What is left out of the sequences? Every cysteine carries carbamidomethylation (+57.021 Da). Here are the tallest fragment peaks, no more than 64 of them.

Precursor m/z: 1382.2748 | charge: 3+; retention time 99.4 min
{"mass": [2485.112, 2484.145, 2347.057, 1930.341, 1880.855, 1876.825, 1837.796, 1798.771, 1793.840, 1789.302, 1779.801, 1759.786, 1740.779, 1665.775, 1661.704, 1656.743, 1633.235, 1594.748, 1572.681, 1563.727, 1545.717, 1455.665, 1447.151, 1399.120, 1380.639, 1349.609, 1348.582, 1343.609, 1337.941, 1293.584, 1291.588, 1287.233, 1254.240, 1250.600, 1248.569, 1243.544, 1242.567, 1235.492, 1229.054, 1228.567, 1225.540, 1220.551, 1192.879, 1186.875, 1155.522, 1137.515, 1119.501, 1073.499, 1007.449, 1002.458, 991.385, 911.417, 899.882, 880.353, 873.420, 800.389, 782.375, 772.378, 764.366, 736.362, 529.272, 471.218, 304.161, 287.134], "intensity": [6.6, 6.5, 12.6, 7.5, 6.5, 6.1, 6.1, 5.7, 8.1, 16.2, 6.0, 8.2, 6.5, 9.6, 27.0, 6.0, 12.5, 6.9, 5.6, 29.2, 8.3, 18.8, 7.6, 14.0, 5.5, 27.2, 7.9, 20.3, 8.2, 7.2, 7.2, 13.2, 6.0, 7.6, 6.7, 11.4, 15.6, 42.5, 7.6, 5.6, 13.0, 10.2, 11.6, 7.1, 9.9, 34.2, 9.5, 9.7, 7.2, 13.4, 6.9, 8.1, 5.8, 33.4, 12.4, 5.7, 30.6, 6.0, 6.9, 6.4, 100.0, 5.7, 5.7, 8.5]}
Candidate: ASQPSPPAHEAGYSTLAQSYTSDHPSELPEEPSS[+79.9663]PQER
How sure: fairly high
Not ruled out: ASQPSPPAHEAGYSTLAQSYTSDHPSELPEEPS[+79.9663]SPQER (very low)
Precursor mass error: +1.3 ppm
Intensity explained: 70%
Protein match: Microtubule-associated protein 2 (Map2, P15146)
Organism: Rattus norvegicus
Neutral mass: 4143.803 Da
Explained peaks for the leading candidate: 304.161 (y(2)), 529.272 (y(4)), 880.353 (y(7)), 1235.492 (y(10)), 1348.582 (y(11)), 1661.704 (y(14)), 1798.771 (y(15)), 899.882 (y(15) 2+), 1837.796 (y(33) 2+), 287.134 (b(3)), 471.218 (b(5)), 736.362 (b(8)), 873.420 (b(9)), 1002.458 (b(10)), 1073.499 (b(11)), 1293.584 (b(13)), 1380.639 (b(14)), 1594.748 (b(16)), 1665.775 (b(17)), 1793.840 (b(18)), 1880.855 (b(19)), 2347.057 (b(23)), 1242.567 (b(24) 2+), 1399.120 (b(27) 2+), 1455.665 (b(28) 2+), 1633.235 (b(31) 2+), 782.375 (y(7)-H3PO4), 911.417 (y(8)-H3PO4), 991.385 (y(8)-H2O), 1137.515 (y(10)-H3PO4), 1250.600 (y(11)-H3PO4), 1563.727 (y(14)-H3PO4), 1447.151 (b(28)-NH3 2+), 1759.786 (b(34)-H3PO4 2+), 1349.609 (precursor-H3PO4 3+)

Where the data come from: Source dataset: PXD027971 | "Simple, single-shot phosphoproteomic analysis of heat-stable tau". Species listed for the study: Macaca mulatta and Rattus norvegicus. Proteolysis: trypsin. Which instrument? Q Exactive.